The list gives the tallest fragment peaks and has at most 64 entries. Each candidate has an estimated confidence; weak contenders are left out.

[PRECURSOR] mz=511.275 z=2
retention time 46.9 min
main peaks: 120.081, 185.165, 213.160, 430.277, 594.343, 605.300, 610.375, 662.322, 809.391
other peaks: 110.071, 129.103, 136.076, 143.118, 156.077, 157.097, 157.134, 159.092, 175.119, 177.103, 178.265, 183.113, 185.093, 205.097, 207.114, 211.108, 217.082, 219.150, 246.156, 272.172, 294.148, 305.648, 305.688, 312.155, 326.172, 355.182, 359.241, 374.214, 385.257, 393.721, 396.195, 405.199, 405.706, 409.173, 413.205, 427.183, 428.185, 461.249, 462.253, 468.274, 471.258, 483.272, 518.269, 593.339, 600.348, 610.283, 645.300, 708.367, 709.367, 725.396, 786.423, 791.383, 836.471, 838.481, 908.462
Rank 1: LVFGSGSAAGR
Probability correct: 99%
PTMs: none; Molecular formula: C44H72N14O14; Share of listed intensity explained: 53%; Bond coverage: 8 of 10; From protein: Leukocyte receptor cluster member 9 (LENG9, Q96B70); Position in protein: 166-176; Order not fixed by the main ion series: A8-G10
Identified fragments: 120.081 = imm F, 175.119 = y1, 177.103 = int. FG-CO, 185.165 = a2, 205.097 = int. FG, 213.160 = b2, 294.148 = y7-H2O^2+, 374.214 = y4, 396.195 = y9-H2O^2+, 405.199 = y9^2+, 461.249 = y5, 518.269 = y6, 605.300 = y7, 645.300 = y8-NH3, 662.322 = y8, 791.383 = y9-H2O, 809.391 = y9, 908.462 = y10

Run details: This one is from Homo sapiens. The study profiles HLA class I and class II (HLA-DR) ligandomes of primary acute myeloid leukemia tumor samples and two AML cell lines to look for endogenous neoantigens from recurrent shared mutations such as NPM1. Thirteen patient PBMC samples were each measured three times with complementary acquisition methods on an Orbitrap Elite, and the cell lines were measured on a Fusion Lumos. Recorded for this sample: clinical group: acute myeloid leukemia; extract: HLA-bound peptides (immunoprecipitation). Digestion protocol: none (no protease). Fragmentation = HCD.